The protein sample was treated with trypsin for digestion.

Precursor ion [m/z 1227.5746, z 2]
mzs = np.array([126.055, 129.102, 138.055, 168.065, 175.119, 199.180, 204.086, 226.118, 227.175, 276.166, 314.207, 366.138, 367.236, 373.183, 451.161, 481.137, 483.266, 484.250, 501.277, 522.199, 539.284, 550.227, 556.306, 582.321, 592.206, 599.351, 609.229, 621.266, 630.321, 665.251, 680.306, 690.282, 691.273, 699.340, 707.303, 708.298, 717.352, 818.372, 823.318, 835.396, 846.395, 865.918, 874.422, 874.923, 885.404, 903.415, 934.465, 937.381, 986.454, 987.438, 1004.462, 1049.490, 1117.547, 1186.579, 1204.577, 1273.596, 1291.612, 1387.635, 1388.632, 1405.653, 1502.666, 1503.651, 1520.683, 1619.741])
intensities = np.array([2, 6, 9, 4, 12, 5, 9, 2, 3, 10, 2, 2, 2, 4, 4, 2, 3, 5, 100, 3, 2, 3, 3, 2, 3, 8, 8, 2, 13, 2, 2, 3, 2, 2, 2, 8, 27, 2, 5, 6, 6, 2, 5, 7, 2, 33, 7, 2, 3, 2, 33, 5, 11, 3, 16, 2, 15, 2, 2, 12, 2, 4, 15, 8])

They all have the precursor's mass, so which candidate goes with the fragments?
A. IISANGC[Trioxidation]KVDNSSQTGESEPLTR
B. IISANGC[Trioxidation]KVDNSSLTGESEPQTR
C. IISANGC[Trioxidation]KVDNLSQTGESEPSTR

B - IISANGC[Trioxidation]KVDNSSLTGESEPQTR.

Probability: 0.90
Annotated peaks: 175.12: y1, 276.17: y2, 501.28: y4, 630.32: y5, 717.35: y6, 846.40: y7, 903.42: y8, 1004.46: y9, 1117.55: y10, 1204.58: y11, 1291.61: y12, 1405.65: y13, 1520.68: y14, 1619.74: y15, 874.42: y16^2, 227.18: b2, 314.21: b3, 556.31: b6, 707.30: b7, 835.40: b8, 934.47: b9, 1049.49: b10, 483.27: y4-H2O, 484.25: y4-NH3, 699.34: y6-H2O, 885.40: y8-H2O, 986.45: y9-H2O, 987.44: y9-NH3, 1186.58: y11-H2O, 1273.60: y12-H2O, 1387.64: y13-H2O, 1388.63: y13-NH3, 1502.67: y14-H2O, 1503.65: y14-NH3, 865.92: y16-NH3^2, 367.24: b4-H2O, 539.28: b6-NH3, 690.28: b7-NH3, 818.37: b8-NH3, 199.18: a2, 226.12: int. PQ, 451.16: int. NGC[Trioxidation]K, 874.92: y16^2 isotope